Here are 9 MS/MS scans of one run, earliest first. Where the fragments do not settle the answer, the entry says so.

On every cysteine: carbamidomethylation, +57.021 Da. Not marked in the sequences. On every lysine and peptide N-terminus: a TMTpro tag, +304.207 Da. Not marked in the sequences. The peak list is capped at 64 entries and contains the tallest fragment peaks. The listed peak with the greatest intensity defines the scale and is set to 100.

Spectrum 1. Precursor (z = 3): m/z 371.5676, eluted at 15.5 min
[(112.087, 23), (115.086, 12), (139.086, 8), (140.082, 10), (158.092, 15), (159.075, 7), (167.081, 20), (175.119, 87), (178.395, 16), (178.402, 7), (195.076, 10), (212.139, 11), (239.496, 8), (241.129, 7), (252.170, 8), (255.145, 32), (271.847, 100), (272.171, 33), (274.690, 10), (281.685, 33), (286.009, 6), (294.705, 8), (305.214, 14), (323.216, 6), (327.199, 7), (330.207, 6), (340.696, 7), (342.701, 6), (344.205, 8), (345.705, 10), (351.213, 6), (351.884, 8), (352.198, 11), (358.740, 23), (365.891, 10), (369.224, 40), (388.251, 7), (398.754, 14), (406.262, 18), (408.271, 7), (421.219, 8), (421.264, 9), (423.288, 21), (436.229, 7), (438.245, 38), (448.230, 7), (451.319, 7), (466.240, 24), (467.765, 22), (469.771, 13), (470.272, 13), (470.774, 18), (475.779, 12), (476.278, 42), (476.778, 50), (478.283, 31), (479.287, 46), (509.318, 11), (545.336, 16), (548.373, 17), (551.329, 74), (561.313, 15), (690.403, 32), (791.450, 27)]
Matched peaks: 175.119 (y1 +R) | 272.171 (y2 +P) | 369.224 (y3 +P) | 438.245 (y4 +S[-18.0106]) | 551.329 (y5 +L) | 406.262 (b1 +T) | 281.685 (b2++ +R) | 421.264 (b5++ +LS[-18.0106]P) | 158.092 (y1-NH3) | 255.145 (y2-NH3) | 351.213 (y3-H2O) | 352.198 (y3-NH3) | 421.219 (y4-NH3) | 690.403 (y6-NH3) | 345.705 (y6-NH3++) | 545.336 (b2-NH3) | 365.891 (precursor-NH3+++) | 112.087 (imm(R-NH3)) | 305.214 (cleaved tag)
Rank 1: TRLS[-18.0106]PPR
How sure: 0.90
Backbone bonds with an ion: 6 of 6

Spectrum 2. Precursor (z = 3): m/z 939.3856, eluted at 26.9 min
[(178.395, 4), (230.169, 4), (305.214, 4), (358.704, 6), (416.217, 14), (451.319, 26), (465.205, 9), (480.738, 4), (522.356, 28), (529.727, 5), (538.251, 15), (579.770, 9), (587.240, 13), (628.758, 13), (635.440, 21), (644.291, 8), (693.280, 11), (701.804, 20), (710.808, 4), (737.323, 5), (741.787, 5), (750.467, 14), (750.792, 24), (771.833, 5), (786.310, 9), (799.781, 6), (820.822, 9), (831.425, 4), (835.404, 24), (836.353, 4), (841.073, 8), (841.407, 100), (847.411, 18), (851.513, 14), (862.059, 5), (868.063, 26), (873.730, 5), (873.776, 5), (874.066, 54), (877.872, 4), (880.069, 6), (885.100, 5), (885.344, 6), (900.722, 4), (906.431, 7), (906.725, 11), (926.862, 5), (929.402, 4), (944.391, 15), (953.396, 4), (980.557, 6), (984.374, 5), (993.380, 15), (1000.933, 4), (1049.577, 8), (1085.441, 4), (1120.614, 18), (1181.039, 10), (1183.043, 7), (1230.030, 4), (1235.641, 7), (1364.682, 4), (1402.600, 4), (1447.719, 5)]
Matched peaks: 451.319 (y1 +K) | 522.356 (y2 +A) | 635.440 (y3 +L) | 750.467 (y4 +D) | 851.513 (y5 +T) | 980.557 (y6 +E) | 929.402 (b5) | 465.205 (b5++) | 529.727 (b6++ +E) | 587.240 (b7++ +D) | 799.781 (b10++ +T[+79.9663]ED) | 1049.577 (y7-H3PO4) | 1120.614 (y8-H3PO4) | 1235.641 (y9-H3PO4) | 1364.682 (y10-H3PO4) | 993.380 (y14-NH3++) | 358.704 (b4-H3PO4++) | 831.425 (b5-H3PO4) | 416.217 (b5-H3PO4++) | 480.738 (b6-H3PO4++) | 538.251 (b7-H3PO4++) | 628.758 (b8-H3PO4++) | 693.280 (b9-H3PO4++) | 750.792 (b10-H3PO4++) | 786.310 (b11-H3PO4++) | 906.725 (precursor-H3PO4+++) | 305.214 (cleaved tag)
Rank 1: GRES[+79.9663]DEDT[+79.9663]EDAS[+79.9663]ETDLAK
How sure: 0.90
Backbone bonds with an ion: 10 of 17

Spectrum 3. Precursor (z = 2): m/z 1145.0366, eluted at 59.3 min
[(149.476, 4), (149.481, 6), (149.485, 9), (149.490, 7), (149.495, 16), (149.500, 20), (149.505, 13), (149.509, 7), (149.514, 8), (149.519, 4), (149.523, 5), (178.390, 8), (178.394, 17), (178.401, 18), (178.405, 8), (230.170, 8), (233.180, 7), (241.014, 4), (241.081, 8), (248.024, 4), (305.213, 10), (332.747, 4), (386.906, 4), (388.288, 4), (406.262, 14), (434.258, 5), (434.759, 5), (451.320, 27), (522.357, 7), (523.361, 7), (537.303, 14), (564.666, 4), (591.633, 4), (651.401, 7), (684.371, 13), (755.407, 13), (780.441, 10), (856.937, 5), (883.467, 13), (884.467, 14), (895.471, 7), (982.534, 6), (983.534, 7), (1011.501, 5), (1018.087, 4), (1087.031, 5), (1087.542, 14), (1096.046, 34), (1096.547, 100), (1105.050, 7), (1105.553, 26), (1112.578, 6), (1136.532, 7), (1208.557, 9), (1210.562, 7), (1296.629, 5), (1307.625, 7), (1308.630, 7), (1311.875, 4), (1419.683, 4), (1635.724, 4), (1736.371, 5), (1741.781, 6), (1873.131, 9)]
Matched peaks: 451.320 (y1 +K) | 522.357 (y2 +A) | 651.401 (y3 +E) | 780.441 (y4 +E) | 895.471 (y5 +D) | 406.262 (b1 +T) | 537.303 (b2 +M) | 684.371 (b3 +F) | 755.407 (b4 +A) | 883.467 (b5 +Q) | 982.534 (b6 +V) | 1208.557 (y8-H3PO4) | 1307.625 (y9-H3PO4) | 305.213 (cleaved tag) | 523.361 (y2 isotope) | 884.467 (b5 isotope) | 983.534 (b6 isotope) | 1308.630 (y9-H3PO4 isotope)
Rank 1: TMFAQVES[+79.9663]DDEEAK as its M+1 isotope
How sure: 0.99
Backbone bonds with an ion: 11 of 13

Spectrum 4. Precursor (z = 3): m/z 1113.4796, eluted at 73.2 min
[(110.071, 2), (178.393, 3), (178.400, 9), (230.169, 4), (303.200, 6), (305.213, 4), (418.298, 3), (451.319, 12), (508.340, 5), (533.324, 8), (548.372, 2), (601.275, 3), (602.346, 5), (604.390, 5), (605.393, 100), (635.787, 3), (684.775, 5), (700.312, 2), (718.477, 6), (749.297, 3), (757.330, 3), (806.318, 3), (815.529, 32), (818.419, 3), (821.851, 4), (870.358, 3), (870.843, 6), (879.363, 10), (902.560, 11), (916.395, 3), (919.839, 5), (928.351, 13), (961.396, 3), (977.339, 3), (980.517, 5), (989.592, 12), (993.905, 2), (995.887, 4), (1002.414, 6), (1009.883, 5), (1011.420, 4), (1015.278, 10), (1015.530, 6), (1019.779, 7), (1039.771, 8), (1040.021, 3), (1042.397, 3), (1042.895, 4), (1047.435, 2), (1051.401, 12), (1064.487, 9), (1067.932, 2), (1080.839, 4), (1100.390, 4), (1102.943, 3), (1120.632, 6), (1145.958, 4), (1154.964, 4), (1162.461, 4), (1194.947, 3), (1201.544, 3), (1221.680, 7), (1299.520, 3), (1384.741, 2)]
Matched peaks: 451.319 (y1 +K) | 508.340 (y2 +G) | 605.393 (y3 +P) | 303.200 (y3++) | 718.477 (y4 +L) | 815.529 (y5 +P) | 902.560 (y6 +S) | 989.592 (y7 +S) | 1120.632 (y8 +M) | 1221.680 (y9 +T) | 1384.741 (y10 +Y) | 418.298 (b1 +L) | 533.324 (b2 +D) | 916.395 (b5 +S[+79.9663]SE) | 1047.435 (b6 +M) | 1162.461 (b7 +D) | 1299.520 (b8 +H) | 977.339 (b13++) | 602.346 (b3-H3PO4) | 818.419 (b5-H3PO4) | 1064.487 (b7-H3PO4) | 1201.544 (b8-H3PO4) | 601.275 (b8-H3PO4++) | 684.775 (b9-H3PO4++) | 749.297 (b10-H3PO4++) | 806.318 (b11-H3PO4++) | 870.843 (b12-H3PO4++) | 928.351 (b13-H3PO4++) | 1009.883 (b14-H3PO4++) | 1100.390 (b15-H2O++) | 110.071 (imm(H)) | 305.213 (cleaved tag)
Rank 1: LDS[+79.9663]SEMDHS[+79.9663]ENEDYTMSSPLPGK as its M+1 isotope
How sure: 0.90
Next best: LDSS[+79.9663]EMDHS[+79.9663]ENEDYTMSSPLPGK as its M+1 isotope [0.05]
Backbone bonds with an ion: 16 of 22

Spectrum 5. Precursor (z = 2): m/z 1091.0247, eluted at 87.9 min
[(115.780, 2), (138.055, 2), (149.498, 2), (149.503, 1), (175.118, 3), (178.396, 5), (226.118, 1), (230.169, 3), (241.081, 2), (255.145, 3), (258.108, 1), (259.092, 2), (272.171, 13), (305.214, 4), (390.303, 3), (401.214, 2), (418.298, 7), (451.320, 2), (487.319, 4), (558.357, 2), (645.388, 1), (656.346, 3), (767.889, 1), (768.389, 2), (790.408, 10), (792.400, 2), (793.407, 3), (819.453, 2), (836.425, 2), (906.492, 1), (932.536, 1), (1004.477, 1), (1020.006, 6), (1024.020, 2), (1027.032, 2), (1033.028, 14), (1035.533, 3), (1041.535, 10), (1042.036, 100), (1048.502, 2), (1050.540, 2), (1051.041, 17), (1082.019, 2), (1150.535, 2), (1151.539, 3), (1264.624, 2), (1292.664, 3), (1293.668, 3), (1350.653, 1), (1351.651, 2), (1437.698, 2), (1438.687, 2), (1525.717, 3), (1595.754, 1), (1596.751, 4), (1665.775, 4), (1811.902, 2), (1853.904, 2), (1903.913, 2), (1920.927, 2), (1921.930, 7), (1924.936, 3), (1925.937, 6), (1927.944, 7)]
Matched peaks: 175.118 (y1 +R) | 272.171 (y2 +P) | 401.214 (y3 +E) | 790.408 (y6 +LFE) | 1150.535 (y10) | 1350.653 (y12 +SI) | 1595.754 (y15 +ASS) | 418.298 (b1 +L) | 255.145 (y2-NH3) | 487.319 (b2-H3PO4) | 558.357 (b3-H3PO4) | 645.388 (b4-H3PO4) | 819.453 (b6-H3PO4) | 932.536 (b7-H3PO4) | 1292.664 (b11-H3PO4) | 390.303 (a1) | 1041.535 (precursor-H3PO4++) | 1082.019 (precursor-NH3++) | 305.214 (cleaved tag) | 1042.036 (precursor-H3PO4++ isotope) | 1151.539 (y10 isotope) | 1293.668 (b11-H3PO4 isotope) | 1351.651 (y12 isotope) | 1596.751 (y15 isotope)
Rank 1: LS[+79.9663]ASSSISSADLFEEPR as its M+1 isotope
How sure: 0.98
Backbone bonds with an ion: 8 of 16

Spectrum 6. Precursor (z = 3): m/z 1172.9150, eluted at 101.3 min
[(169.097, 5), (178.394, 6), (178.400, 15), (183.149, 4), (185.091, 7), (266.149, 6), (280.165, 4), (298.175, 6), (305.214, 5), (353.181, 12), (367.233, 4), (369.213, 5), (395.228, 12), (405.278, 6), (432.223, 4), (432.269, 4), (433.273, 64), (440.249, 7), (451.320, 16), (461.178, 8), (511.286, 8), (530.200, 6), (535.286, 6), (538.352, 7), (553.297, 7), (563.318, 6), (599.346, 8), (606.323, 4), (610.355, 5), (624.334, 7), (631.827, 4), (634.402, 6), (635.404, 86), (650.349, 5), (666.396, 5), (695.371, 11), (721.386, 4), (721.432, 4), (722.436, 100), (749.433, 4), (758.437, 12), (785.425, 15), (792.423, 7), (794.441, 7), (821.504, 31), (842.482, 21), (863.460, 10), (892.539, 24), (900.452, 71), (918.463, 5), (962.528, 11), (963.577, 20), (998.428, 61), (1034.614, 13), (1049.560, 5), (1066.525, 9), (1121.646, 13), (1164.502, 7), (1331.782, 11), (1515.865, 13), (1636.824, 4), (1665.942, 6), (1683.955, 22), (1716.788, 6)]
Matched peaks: 451.320 (y1 +K) | 538.352 (y2 +S) | 635.404 (y3 +P) | 722.436 (y4 +S) | 821.504 (y5 +V) | 892.539 (y6 +A) | 963.577 (y7 +A) | 1034.614 (y8 +A) | 1121.646 (y9 +S) | 1331.782 (y11 +PL) | 666.396 (y11++) | 1515.865 (y13 +PS) | 758.437 (y13++) | 1683.955 (y15 +PA) | 842.482 (y15++) | 433.273 (b1 +Q) | 998.428 (b5) | 749.433 (y13-H2O++) | 1665.942 (y15-H2O) | 599.346 (b3-H3PO4) | 785.425 (b4-H3PO4) | 900.452 (b5-H3PO4) | 1164.502 (b7-H3PO4) | 405.278 (a1) | 169.097 (internal PA) | 185.091 (internal PS) | 266.149 (internal PAP) | 280.165 (internal TVP-H2O) | 298.175 (internal TVP) | 353.181 (internal PAPS) | 369.213 (internal TVPA) | 395.228 (internal PSPL) | 440.249 (internal PLSAA) | 461.178 (internal PS[+79.9663]PV) | 511.286 (internal PLSAAA) | 553.297 (internal PSPLSA) | 563.318 (internal PAPSPL) | 305.214 (cleaved tag)
Rank 1: QPS[+79.9663]WDPS[+79.9663]PVSSTVPAPSPLSAAAVSPSK as its M+1 isotope
How sure: 0.85
Next best: QPS[+79.9663]WDPSPVS[+79.9663]STVPAPSPLSAAAVSPSK as its M+1 isotope [0.05]; QPS[+79.9663]WDPSPVSS[+79.9663]TVPAPSPLSAAAVSPSK as its M+1 isotope [0.05]
Backbone bonds with an ion: 14 of 27

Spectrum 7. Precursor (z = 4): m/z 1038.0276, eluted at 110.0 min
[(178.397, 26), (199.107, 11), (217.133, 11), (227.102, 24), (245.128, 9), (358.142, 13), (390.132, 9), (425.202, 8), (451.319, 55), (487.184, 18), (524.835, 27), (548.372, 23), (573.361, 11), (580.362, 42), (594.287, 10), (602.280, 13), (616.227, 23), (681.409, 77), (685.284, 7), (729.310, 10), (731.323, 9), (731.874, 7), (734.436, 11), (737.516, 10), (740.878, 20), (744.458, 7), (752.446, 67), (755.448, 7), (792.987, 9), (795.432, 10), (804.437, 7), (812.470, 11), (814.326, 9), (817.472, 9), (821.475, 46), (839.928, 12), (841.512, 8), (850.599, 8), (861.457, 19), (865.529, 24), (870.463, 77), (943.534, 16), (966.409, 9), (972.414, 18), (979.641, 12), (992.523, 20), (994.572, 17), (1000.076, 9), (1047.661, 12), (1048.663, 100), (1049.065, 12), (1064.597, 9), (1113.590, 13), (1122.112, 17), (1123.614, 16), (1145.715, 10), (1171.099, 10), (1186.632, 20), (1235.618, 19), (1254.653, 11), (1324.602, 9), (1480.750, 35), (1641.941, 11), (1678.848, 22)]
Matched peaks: 451.319 (y1 +K) | 580.362 (y2 +E) | 681.409 (y3 +T) | 752.446 (y4 +A) | 865.529 (y5 +L) | 994.572 (y6 +E) | 1123.614 (y7 +E) | 1254.653 (y8 +M) | 1480.750 (y10 +PE) | 740.878 (y10++) | 1678.848 (y12 +PT) | 839.928 (y12++) | 737.516 (b1 +K) | 850.599 (b2 +L) | 979.641 (b3 +E) | 870.463 (b10++) | 992.523 (b12++ +PF) | 1049.065 (b13++ +L) | 1113.590 (b14++ +E) | 1171.099 (b15++ +D) | 1235.618 (b16++ +E) | 734.436 (y4-H2O) | 731.874 (y10-H2O++) | 1048.663 (b4-H3PO4) | 524.835 (b4-H3PO4++) | 1145.715 (b5-H3PO4) | 573.361 (b5-H3PO4++) | 804.437 (b9-H2O++) | 1641.941 (b10-H3PO4) | 821.475 (b10-H3PO4++) | 861.457 (b10-H2O++) | 943.534 (b12-H3PO4++) | 1000.076 (b13-H3PO4++) | 1064.597 (b14-H3PO4++) | 1122.112 (b15-H3PO4++) | 1186.632 (b16-H3PO4++) | 199.107 (internal PT) | 217.133 (internal PF-CO) | 227.102 (internal EP) | 245.128 (internal PF) | 358.142 (internal PEM) | 390.132 (internal EME) | 425.202 (internal EPTP) | 487.184 (internal PEME) | 594.287 (internal PPPSTN) | 602.280 (internal PFLED) | 616.227 (internal PEMEE) | 685.284 (internal PTPEME) | 729.310 (internal PEMEEL) | 731.323 (internal PFLEDE)
Rank 1: KLES[+79.9663]PPPSTNPFLEDEPTPEMEELATEK as its M+1 isotope
How sure: 0.99
Backbone bonds with an ion: 18 of 27

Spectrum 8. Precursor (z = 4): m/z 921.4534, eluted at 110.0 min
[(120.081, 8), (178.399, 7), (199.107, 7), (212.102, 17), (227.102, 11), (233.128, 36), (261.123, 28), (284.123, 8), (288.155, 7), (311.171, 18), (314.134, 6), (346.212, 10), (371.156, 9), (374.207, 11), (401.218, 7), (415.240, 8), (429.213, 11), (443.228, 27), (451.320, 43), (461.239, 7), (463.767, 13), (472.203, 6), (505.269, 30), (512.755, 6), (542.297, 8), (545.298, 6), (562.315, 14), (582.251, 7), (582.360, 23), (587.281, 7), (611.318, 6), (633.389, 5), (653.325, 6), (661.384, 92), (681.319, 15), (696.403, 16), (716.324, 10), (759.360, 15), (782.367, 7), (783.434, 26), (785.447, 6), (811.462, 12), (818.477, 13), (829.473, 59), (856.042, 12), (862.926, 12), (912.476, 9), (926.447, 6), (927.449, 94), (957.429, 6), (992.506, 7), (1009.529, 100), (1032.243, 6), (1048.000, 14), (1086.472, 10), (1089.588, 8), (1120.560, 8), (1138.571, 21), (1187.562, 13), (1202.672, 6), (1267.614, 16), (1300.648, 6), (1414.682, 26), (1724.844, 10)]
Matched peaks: 451.320 (y1 +K) | 582.360 (y2 +M) | 696.403 (y3 +N) | 783.434 (y4 +S) | 912.476 (y5 +E) | 1009.529 (y6 +P) | 505.269 (y6++) | 1138.571 (y7 +E) | 1267.614 (y8 +E) | 1414.682 (y9 +F) | 1724.844 (y12 +PNV) | 862.926 (y12++) | 1048.000 (y16++) | 759.360 (b4) | 927.449 (b6 +PA) | 1187.562 (b8 +PY) | 1300.648 (b9 +I) | 992.506 (y6-NH3) | 1120.560 (y7-H2O) | 562.315 (b3-H3PO4) | 661.384 (b4-H3PO4) | 829.473 (b6-H3PO4) | 1089.588 (b8-H3PO4) | 1202.672 (b9-H3PO4) | 199.107 (internal TP) | 212.102 (internal PN) | 227.102 (internal EP) | 233.128 (internal PY-CO) | 261.123 (internal PY) | 284.123 (internal PDA) | 288.155 (internal SVT) | 311.171 (internal PNV) | 314.134 (internal TPD) | 371.156 (internal PDAS) | 374.207 (internal PYI) | 429.213 (internal PAPY) | 461.239 (internal PYIS) | 542.297 (internal PAPYI) | 582.251 (internal PDASPN) | 587.281 (internal PNVFE) | 716.324 (internal PNVFEE) | 120.081 (imm(F))
Rank 1: STS[+79.9663]VPAPYISVTPDASPNVFEEPESNMK as its M+1 isotope
How sure: 0.45
Next best: S[+79.9663]TSVPAPYISVTPDASPNVFEEPESNMK as its M+1 isotope [0.35]; ST[+79.9663]SVPAPYISVTPDASPNVFEEPESNMK as its M+1 isotope [0.20]

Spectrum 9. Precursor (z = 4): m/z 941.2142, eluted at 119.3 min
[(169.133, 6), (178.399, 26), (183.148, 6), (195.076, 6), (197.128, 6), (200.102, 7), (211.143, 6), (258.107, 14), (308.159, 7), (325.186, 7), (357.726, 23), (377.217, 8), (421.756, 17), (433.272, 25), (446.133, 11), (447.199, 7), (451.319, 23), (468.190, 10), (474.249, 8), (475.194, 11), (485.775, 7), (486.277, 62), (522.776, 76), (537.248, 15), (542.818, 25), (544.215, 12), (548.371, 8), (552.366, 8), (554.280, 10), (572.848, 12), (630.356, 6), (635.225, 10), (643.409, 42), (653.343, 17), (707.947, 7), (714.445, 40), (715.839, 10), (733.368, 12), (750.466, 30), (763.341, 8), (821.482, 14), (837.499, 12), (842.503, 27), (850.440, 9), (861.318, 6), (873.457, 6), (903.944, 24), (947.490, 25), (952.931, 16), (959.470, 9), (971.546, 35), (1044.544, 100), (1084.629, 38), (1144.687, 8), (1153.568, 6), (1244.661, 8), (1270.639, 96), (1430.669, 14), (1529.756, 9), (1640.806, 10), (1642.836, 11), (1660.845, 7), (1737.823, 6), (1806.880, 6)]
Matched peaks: 630.356 (y6) | 850.440 (y8 +GY) | 947.490 (y9 +P) | 474.249 (y9++) | 1044.544 (y10 +P) | 522.776 (y10++) | 1270.639 (y12 +PE) | 1430.669 (y13 +C) | 715.839 (y13++) | 1640.806 (y15 +PL) | 952.931 (y17++ +PS[+79.9663]) | 433.272 (b2 +GA) | 643.409 (b4 +PL) | 714.445 (b5 +A) | 842.503 (b6 +Q) | 971.546 (b7 +E) | 1084.629 (b8 +L) | 1244.661 (b9 +C) | 1660.845 (b13) | 1806.880 (y17-H3PO4) | 903.944 (y17-H3PO4++) | 1529.756 (b12-H2O) | 1642.836 (b13-H2O) | 169.133 (internal PV-CO) | 183.148 (internal PL-CO) | 197.128 (internal PV) | 200.102 (internal AQ) | 211.143 (internal PL) | 258.107 (internal QE) | 475.194 (internal PS[+79.9663]PL) | 635.225 (internal PS[+79.9663]PLC)
Rank 1: GAPLAQELCSESIPVPS[+79.9663]PLCPEPPGYTGPVTR as its M+1 isotope
How sure: 0.99
Backbone bonds with an ion: 16 of 31

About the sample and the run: The sample was sourced from Homo sapiens. Sample conditions: extract: phosphopeptide enrichment (Fe-NTA). Protein digestion was performed with trypsin. Fragmentation by HCD; spectra measured on Orbitrap Fusion Lumos.